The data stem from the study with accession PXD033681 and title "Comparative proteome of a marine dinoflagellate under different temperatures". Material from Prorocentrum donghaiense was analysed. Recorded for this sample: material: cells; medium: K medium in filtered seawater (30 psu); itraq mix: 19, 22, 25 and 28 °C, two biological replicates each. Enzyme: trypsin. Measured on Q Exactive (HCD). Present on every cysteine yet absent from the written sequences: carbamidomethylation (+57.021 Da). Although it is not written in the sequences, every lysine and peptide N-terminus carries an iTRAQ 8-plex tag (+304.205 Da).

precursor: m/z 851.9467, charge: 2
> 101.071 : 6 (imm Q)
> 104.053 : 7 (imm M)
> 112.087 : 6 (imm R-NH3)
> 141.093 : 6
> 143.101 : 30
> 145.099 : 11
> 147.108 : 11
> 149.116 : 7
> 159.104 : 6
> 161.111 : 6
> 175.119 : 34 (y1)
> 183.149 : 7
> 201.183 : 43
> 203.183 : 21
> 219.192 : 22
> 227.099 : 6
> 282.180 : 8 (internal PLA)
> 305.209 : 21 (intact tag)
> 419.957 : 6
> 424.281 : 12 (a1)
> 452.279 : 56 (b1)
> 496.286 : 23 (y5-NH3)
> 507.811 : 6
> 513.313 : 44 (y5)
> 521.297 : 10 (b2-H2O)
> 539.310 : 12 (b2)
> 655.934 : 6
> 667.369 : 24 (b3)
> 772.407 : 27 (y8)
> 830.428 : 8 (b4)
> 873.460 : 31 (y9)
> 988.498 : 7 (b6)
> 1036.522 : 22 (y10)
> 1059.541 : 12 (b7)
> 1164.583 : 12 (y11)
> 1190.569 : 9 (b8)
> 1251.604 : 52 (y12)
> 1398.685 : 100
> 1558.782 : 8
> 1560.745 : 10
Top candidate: FSQYTGAMPLAGR - 0.99
Molecular formula: C69[13C]7H119N20[15N]O21S
Calculated mass: 1701.8815 Da
Precursor mass error: -1.6 ppm
Intensity explained: 59%
Residues the ladder does not order: P9-G12